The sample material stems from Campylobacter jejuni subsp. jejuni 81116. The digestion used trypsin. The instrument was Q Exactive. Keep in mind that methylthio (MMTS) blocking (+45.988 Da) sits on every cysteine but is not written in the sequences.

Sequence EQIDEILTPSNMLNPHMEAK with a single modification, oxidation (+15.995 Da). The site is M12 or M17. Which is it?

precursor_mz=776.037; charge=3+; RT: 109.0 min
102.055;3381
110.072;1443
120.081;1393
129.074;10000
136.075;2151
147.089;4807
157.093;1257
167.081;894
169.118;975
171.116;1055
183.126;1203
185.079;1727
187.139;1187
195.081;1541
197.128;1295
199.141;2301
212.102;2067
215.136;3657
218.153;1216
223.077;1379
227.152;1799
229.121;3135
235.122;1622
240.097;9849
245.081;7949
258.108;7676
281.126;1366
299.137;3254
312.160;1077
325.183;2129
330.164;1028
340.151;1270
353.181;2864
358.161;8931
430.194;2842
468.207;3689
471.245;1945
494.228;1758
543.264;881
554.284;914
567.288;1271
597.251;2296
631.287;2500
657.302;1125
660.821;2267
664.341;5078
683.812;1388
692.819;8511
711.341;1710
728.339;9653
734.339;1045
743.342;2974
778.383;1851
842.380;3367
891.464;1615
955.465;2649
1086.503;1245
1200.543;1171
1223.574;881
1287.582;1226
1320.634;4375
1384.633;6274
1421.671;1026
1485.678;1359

M17 bears the modification, and the peptide is EQIDEILTPSNMLNPHM(ox)EAK. Localization to M17 is in line with y5 at 631.287, y7 at 842.380 and y8 at 955.465; localization to M12 is not.

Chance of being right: 99%
Fragment ions: y2 +AK at 218.153, y4 +M(ox)E at 494.228, y5 +H at 631.287, y7 +NP at 842.380, y8 +L at 955.465, y9 +M at 1086.503, y10 +N at 1200.543, y11 +S at 1287.582, y12 +P at 1384.633, y12++ at 692.819, y13 +T at 1485.678, y13++ at 743.342, b2 +EQ at 258.108, b6 at 728.339, y3-NH3 at 330.164, y5-CH4SO at 567.288, y6-CH4SO at 664.341, y7-CH4SO at 778.383, y8-CH4SO at 891.464, y12-CH4SO at 1320.634, y12-CH4SO++ at 660.821, y12-H2O++ at 683.812, y13-CH4SO++ at 711.341, y13-H2O++ at 734.339, b2-H2O at 240.097, b3-H2O at 353.181, b4-H2O at 468.207, b5-H2O at 597.251, b11-NH3 at 1223.574, a1 at 102.055, int(LT-H2O) at 197.128, int(NP) at 212.102, int(LT) at 215.136, int(PSN-H2O) at 281.126, int(PSN) at 299.137, int(IDE-H2O) at 340.151, int(IDE) at 358.161, int(IDEI) at 471.245, int(PSNMLN) at 657.302, immonium H at 110.072